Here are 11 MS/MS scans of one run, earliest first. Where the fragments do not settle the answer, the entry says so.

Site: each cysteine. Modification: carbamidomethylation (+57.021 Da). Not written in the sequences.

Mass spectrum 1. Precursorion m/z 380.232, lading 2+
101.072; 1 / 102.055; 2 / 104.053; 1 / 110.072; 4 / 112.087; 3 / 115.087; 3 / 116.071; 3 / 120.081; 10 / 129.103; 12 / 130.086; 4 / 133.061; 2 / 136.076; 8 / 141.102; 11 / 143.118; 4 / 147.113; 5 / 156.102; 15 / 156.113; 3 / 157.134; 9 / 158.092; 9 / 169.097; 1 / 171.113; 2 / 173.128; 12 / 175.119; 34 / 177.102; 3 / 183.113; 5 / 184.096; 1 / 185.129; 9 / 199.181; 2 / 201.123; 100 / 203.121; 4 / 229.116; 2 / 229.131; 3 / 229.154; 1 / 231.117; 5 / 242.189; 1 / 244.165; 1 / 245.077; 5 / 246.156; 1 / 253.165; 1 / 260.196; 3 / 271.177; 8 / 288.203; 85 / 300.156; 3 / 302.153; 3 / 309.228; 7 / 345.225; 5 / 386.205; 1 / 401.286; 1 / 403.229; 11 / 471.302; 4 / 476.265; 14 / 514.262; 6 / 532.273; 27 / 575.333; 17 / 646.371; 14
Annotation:
ion	m/z
y1 +R	175.119
y2 +A	246.156
y3 +V	345.225
y4 +M	476.265
y5 +V	575.333
y6 +A	646.371
b2 +LA	185.129
y1-17	158.092
y2-17	229.131
a2	157.134
internal-AVM	302.153
imm(M)	104.053
imm(R-17)	112.087
Potential peptides:
1. LAVMVAR - confident

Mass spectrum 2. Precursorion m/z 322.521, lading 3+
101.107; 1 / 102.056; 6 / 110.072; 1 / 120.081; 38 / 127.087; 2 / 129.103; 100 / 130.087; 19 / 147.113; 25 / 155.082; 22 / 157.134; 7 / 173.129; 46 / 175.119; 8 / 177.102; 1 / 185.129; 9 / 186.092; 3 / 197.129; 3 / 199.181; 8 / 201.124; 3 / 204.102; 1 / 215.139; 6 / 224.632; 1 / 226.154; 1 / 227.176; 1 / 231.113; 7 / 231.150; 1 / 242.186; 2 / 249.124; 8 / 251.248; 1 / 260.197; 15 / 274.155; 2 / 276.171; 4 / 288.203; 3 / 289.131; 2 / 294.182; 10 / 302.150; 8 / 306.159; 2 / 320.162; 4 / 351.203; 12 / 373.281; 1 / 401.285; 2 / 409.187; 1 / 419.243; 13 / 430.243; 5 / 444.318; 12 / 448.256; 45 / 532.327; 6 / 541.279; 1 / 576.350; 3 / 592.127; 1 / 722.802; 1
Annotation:
ion	m/z
y1 +K	147.113
y2 +F	294.182
y3 +G	351.203
y4 +P	448.256
y4^2	224.632
y5 +K	576.350
y1-18	129.103
y1-17	130.087
y2-18	276.171
y4-18	430.243
a2	215.139
internal-PGF	302.150
imm(K)	101.107
imm(E)	102.056
imm(F)	120.081
Potential peptides:
1. IEFKPGFK - confident

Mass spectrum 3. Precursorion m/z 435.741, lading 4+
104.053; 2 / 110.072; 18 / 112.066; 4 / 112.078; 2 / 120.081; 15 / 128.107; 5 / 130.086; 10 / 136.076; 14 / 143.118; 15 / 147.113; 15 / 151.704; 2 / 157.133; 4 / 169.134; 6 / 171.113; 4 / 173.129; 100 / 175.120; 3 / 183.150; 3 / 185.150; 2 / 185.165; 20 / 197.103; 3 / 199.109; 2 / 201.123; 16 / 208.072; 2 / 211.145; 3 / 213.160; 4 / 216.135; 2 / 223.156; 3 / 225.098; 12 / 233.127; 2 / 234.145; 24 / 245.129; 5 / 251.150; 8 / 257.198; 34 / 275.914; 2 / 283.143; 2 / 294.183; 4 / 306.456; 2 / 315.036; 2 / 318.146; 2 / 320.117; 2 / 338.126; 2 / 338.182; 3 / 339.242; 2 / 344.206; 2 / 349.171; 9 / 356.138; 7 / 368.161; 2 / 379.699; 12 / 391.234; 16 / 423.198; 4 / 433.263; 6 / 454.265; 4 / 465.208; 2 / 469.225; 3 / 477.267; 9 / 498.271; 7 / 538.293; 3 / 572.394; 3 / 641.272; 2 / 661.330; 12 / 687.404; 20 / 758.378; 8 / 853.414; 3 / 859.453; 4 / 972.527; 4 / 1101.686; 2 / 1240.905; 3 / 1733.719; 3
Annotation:
ion	m/z
y1 +K	147.113
y2 +S	234.145
y3 +D	349.171
y4 +K	477.267
y6 +PL	687.404
y6^2	344.206
y8 +GD	859.453
b2 +SL	201.123
y1-17	130.086
y2-18	216.135
a2	173.129
internal-LG-28	143.118
internal-LG	171.113
internal-PL-28	183.150
internal-LV-28	185.165
internal-SH-28	197.103
internal-PL	211.145
internal-LV	213.160
internal-HL-28	223.156
internal-SH	225.098
internal-HL	251.150
internal-MSH-18	338.126
internal-SHL	338.182
internal-PLK	339.242
internal-MSH	356.138
internal-HLGD	423.198
internal-DPLK	454.265
internal-LMSH	469.225
imm(M)	104.053
imm(H)	110.072
Potential peptides:
1. SLVLMSHLGDPLKDSK - confident

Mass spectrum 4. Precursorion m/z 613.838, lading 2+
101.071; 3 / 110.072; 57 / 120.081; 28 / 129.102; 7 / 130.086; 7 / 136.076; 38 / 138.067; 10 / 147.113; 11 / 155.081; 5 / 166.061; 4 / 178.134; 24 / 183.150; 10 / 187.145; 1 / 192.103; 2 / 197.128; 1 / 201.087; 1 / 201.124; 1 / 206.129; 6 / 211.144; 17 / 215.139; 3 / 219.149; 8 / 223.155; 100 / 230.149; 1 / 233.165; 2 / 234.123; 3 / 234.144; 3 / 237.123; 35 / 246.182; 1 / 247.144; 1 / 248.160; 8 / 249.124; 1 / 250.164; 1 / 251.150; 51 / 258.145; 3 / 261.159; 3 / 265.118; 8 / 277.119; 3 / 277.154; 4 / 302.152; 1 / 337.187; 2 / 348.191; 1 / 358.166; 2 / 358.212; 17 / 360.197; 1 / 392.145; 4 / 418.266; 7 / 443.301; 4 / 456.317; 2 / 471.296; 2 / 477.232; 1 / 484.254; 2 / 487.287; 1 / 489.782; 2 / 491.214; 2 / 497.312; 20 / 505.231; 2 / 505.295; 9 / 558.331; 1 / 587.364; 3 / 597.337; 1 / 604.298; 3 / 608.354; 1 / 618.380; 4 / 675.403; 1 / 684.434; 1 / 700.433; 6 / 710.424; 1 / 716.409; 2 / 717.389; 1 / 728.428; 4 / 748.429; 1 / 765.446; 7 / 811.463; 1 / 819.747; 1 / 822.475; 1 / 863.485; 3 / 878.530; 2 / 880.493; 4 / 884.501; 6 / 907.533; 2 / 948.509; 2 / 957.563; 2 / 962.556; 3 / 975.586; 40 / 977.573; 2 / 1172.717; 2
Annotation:
ion	m/z
y1 +K	147.113
y2 +V	246.182
y6	716.409
y7 +F	863.485
y8 +V	962.556
b2 +TY	265.118
y1-18	129.102
y1-17	130.086
a2	237.123
internal-FED	392.145
internal-VFED	491.214
internal-FEDI	505.231
imm(F)	120.081
imm(Y)	136.076
Potential peptides:
1. TYVFEDILVK - fairly confident
Further peaks fit a co-eluting peptide: HLPLFLSGLTK/2 at m/z 613.37, with y2 248.160, b2 251.150, y4 418.266, y5 505.295, b5 608.354, y6 618.380, y7 765.446, y8 878.530, y9 975.586

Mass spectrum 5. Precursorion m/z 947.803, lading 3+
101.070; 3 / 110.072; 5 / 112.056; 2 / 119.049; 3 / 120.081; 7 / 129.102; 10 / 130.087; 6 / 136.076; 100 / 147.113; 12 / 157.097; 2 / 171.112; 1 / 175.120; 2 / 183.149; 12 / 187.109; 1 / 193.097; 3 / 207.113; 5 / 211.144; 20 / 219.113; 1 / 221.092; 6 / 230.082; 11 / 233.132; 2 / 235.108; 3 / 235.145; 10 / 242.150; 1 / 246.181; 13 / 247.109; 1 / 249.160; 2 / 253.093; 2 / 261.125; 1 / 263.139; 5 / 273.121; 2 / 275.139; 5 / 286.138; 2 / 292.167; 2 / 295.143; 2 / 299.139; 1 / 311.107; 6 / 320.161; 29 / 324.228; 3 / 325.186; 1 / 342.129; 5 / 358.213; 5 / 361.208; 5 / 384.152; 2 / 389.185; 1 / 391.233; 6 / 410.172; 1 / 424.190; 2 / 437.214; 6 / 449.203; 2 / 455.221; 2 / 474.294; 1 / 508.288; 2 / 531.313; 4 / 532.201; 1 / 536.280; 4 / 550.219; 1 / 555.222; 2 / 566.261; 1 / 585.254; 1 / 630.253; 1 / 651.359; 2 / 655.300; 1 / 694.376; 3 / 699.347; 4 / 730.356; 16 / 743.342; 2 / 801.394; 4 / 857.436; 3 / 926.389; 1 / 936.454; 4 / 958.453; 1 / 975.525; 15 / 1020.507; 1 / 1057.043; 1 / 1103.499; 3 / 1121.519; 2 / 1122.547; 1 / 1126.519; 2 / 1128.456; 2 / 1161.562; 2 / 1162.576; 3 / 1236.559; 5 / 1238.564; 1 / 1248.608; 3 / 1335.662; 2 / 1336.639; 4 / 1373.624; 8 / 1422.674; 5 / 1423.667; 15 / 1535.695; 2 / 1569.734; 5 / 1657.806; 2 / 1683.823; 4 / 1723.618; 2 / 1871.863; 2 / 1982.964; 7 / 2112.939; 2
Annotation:
ion	m/z
y1 +K	147.113
y2 +V	246.181
y3 +D	361.208
y4 +I	474.294
y5 +G	531.313
y6 +Y	694.376
y7 +Y	857.436
y8 +Y	1020.507
y10 +DT	1236.559
y11 +H	1373.624
y16^2	936.454
y18^2 +LQ	1057.043
b2 +VG	157.097
b3 +Y	320.161
y1-17	130.087
y17-17	1982.964
a2	129.102
a3	292.167
internal-GL	171.112
internal-GY-28	193.097
internal-GY	221.092
internal-M[Oxidation]L-28	233.132
internal-YV-28	235.145
internal-LQ	242.150
internal-HD	253.093
internal-M[Oxidation]L	261.125
internal-YV	263.139
internal-SQG	273.121
internal-GID	286.138
internal-YM[Oxidation]	311.107
internal-YYG	384.152
internal-M[Oxidation]LQ	389.185
internal-VYM[Oxidation]	410.172
internal-YM[Oxidation]L	424.190
internal-YGID	449.203
imm(Q)	101.070
imm(H)	110.072
imm(Y)	136.076
Potential peptides:
1. VGYVYM[Oxidation]LQSQGLLHDTYYYGIDVK - confident

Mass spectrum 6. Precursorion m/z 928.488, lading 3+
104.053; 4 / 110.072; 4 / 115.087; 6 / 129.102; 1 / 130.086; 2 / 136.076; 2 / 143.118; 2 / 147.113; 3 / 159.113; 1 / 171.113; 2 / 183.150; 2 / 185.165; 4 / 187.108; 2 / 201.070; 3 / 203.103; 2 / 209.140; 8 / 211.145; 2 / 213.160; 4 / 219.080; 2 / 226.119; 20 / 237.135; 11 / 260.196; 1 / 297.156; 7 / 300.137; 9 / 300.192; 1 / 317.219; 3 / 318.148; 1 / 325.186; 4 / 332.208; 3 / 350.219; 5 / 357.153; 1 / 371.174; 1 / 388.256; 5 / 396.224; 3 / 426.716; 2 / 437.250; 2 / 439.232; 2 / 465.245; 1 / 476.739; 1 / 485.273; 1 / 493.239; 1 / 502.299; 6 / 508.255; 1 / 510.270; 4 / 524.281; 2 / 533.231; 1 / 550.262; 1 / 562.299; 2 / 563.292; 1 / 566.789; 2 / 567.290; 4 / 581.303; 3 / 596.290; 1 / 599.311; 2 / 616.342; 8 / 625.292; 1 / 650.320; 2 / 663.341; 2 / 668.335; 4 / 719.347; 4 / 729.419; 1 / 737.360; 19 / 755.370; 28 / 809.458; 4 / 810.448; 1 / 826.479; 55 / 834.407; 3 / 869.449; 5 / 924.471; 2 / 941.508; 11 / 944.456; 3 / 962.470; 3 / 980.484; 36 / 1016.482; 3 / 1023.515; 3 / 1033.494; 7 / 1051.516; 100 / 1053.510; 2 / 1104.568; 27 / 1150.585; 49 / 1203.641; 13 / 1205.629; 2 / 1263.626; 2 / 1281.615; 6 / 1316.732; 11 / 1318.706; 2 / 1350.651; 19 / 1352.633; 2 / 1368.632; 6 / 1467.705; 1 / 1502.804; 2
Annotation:
ion	m/z
y1 +K	147.113
y2 +L	260.196
y3 +G	317.219
y3^2	159.113
y4 +A	388.256
y5 +N	502.299
y6 +N	616.342
y7 +L	729.419
y8 +P	826.479
y9 +D	941.508
y10 +Y	1104.568
y11 +V	1203.641
y12 +L	1316.732
y14 +SV	1502.804
b2 +HV	237.135
b3 +I	350.219
b4 +S	437.250
b5 +S	524.281
b6 +G	581.303
b7 +S	668.335
b8 +S	755.370
b9^2 +P	426.716
b10 +Q	980.484
b11 +A	1051.516
b12 +V	1150.585
b13 +M	1281.615
y1-18	129.102
y1-17	130.086
y3-17	300.192
y5-17	485.273
y6-17	599.311
y8-17	809.458
y9-17	924.471
b3-18	332.208
b6-18	563.292
b7-18	650.320
b8-18	737.360
b9-18	834.407
b10-18	962.470
b11-18	1033.494
b12-18^2	566.789
b12-17^2	567.290
b13-18	1263.626
b14-18	1350.651
a2	209.140
a11	1023.515
internal-AV-28	143.118
internal-AV	171.113
internal-PL-28	183.150
internal-VI-28	185.165
internal-SV	187.108
internal-MS-18	201.070
internal-PL	211.145
internal-VI	213.160
internal-MS	219.080
internal-PQ	226.119
internal-PQA	297.156
internal-VMS-18	300.137
internal-VMS	318.148
internal-PLN	325.186
internal-NNAG	357.153
internal-PQAV	396.224
internal-PLNN	439.232
internal-PLNNA	510.270
imm(M)	104.053
imm(H)	110.072
imm(Y)	136.076
Potential peptides:
1. HVISSGSSPQAVMSVLVYDPLNNAGLK - confident

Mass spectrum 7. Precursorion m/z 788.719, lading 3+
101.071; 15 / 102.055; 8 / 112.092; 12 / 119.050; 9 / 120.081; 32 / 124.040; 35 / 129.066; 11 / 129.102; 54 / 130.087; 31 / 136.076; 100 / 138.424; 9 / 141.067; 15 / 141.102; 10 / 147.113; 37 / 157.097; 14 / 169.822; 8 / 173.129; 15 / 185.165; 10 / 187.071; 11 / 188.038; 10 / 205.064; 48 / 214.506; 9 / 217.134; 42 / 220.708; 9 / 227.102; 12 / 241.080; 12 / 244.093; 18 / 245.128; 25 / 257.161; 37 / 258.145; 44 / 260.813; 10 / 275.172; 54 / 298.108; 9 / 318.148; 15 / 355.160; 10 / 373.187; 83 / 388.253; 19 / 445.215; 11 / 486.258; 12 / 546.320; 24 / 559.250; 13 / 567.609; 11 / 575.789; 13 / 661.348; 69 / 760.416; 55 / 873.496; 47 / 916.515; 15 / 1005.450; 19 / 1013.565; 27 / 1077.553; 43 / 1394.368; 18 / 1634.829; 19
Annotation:
ion	m/z
y1 +K	147.113
y2 +Q	275.172
y3 +I	388.253
y5 +SA	546.320
y6 +D	661.348
y7 +V	760.416
y8 +L	873.496
y10 +GM[Oxidation]	1077.553
b2 +AD	187.071
b5 +PFQ	559.250
y1-18	129.102
y1-17	130.087
y2-18	257.161
y2-17	258.145
internal-GM[Oxidation]L	318.148
internal-PFQ	373.187
imm(Q)	101.071
imm(E)	102.055
imm(F)	120.081
Potential peptides:
1. ADPFQSLDQEGVGM[Oxidation]LVDSAIQK - fairly confident

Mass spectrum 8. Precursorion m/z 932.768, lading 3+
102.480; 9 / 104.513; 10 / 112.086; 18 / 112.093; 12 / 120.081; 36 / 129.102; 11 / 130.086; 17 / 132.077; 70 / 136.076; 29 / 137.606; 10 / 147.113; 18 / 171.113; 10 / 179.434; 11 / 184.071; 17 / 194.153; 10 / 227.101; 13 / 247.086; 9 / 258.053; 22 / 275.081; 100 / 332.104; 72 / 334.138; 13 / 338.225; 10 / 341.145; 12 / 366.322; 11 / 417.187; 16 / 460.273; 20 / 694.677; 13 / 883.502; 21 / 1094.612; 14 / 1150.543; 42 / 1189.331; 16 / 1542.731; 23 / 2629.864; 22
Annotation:
ion	m/z
y1 +K	147.113
y4 +ALE	460.273
y10	1150.543
b2 +NC	275.081
b3 +G	332.104
y1-18	129.102
y1-17	130.086
b2-17	258.053
a2	247.086
internal-GL	171.113
internal-PE	227.101
internal-PEN	341.145
imm(F)	120.081
imm(Y)	136.076
Potential peptides:
1. NCGLIDPENIEDYIAHDGYFALEK - tentative

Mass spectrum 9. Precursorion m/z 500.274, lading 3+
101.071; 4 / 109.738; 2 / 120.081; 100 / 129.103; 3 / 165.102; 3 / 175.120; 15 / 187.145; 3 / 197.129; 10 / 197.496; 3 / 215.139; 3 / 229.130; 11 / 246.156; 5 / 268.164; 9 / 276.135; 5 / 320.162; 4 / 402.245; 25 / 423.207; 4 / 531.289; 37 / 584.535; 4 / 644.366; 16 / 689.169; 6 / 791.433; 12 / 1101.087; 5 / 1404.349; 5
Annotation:
ion	m/z
y1 +R	175.120
y2 +A	246.156
y4 +GV	402.245
y5 +E	531.289
y6 +L	644.366
y7 +F	791.433
b2 +IT	215.139
y2-17	229.130
b2-18	197.129
b3-18	268.164
a2	187.145
internal-FQ	276.135
internal-TAF	320.162
imm(Q)	101.071
imm(F)	120.081
Potential peptides:
1. ITAFFQFLEGVAR - confident

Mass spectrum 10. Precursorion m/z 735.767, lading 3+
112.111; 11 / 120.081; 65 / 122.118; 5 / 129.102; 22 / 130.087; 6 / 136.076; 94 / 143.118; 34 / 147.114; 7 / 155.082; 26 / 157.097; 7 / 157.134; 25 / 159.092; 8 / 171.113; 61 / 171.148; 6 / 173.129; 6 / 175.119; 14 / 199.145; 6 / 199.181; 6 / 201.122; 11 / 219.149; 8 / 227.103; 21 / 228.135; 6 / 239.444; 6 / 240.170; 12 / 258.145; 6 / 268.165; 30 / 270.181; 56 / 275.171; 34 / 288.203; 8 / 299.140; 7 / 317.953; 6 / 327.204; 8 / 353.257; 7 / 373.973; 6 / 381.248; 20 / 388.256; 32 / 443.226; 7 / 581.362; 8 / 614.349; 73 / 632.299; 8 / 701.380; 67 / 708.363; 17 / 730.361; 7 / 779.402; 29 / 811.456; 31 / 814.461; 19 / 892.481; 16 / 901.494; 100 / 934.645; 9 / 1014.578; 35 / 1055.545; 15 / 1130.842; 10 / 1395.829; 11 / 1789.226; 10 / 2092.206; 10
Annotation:
ion	m/z
y1 +K	147.114
y3 +GA	275.171
y4 +L	388.256
y6 +PE	614.349
y7 +S	701.380
y8 +L	814.461
y9 +S	901.494
y10 +I	1014.578
b2 +AV	171.113
b3 +V	270.181
b9	811.456
y1-18	129.102
y1-17	130.087
y2-17	201.122
y3-17	258.145
a2	143.118
internal-PG	155.082
internal-VG	157.097
internal-VV-28	171.148
internal-VV	199.145
internal-PE	227.103
internal-GIP	268.165
internal-IPGL	381.248
internal-PGLLIS	581.362
Potential peptides:
1. AVVVGQSGIPGLLISLSPELGAK - confident

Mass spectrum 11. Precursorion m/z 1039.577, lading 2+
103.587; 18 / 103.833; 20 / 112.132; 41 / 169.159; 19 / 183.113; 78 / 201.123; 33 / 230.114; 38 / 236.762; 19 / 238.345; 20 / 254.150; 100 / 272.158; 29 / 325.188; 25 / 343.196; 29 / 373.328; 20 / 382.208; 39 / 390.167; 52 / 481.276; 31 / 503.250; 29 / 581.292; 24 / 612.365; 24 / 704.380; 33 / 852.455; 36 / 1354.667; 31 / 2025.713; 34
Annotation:
ion	m/z
y6	704.380
b2 +LS	201.123
b3 +A	272.158
b4 +A	343.196
b7 +LGV	612.365
b2-18	183.113
b3-18	254.150
b4-18	325.188
internal-SAA	230.114
internal-PYE	390.167
internal-LPYE	503.250
Potential peptides:
1. LSAALGVLPYELFLTDDIK - fairly confident

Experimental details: The digest was prepared with trypsin. MS instrument: Q Exactive.